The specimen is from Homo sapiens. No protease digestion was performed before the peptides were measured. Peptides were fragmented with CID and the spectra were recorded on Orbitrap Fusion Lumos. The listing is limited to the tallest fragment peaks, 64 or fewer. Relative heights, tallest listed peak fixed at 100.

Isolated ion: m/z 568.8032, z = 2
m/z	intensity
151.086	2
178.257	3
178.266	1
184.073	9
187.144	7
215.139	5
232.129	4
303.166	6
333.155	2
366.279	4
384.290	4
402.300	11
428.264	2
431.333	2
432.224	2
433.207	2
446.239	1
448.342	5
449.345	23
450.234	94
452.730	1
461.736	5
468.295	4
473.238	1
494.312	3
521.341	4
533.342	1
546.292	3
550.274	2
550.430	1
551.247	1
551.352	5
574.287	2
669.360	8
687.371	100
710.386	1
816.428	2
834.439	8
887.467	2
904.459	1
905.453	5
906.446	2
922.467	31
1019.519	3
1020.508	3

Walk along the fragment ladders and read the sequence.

For the precursor at m/z 568.8032 in charge state 2+, the neutral mass is 1135.592 Da.

Take water plus a proton (19.018) as the start and read the y series from the C-terminus:
y2 232.129: +213.111 = perhaps G + R, or N + V (order unknown)
y3 303.166: +71.037 = A
y4 450.234: +147.068 = F
y6 710.386: +260.152 = perhaps F + L/I (order unknown)
y8 922.467: +212.081 = perhaps D + P (order unknown)
Subtracting the last y ion from MH+: 214.13 = perhaps L/I + T (order unknown)

Here is the b series, read from the N-terminus and starting from a proton (1.007):
b2 215.139: +214.132 = perhaps L/I + T (order unknown)
b? 574.287: +359.148 = a gap of unknown composition
b? 687.371: +113.084 = L/I
b? 834.439: +147.068 = F
b? 1019.519: +185.080 = perhaps A + N, or G + Q (order unknown)
Interval from the last b ion to the full peptide (MH+ less H2O): 99.07 = V

Given the precursor mass, the b ion at 574.287 and the y ion at 710.386 break bonds that are 147.07 apart: F
Given the precursor mass, the b ion at 1019.519 and the y ion at 232.129 break bonds that are 114.04 apart: N

Partial sequence: [214.132][212.081]FLFANV. L stands for leucine or isoleucine, which have the same mass.

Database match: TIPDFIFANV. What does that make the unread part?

TI accounts for the 214.132 gap (calc. 214.132).
PD accounts for the 212.081 gap (calc. 212.080).
Whole peptide: calculated 1135.591 Da, measured 1135.592.

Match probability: 99%
Annotation:
a2: 187.144
b2: 215.139
y2: 232.129
y3: 303.166
FAN internal: 333.155
y4-18: 432.224
y4-17: 433.207
IFAN internal: 446.239
y4: 450.234
IPDF internal: 473.238
y5-17: 546.292
b5: 574.287
b6-18: 669.360
b6: 687.371
y6: 710.386
b7-18: 816.428
b7: 834.439
b8-18: 887.467
y8-18: 904.459
y8: 922.467
b9: 1019.519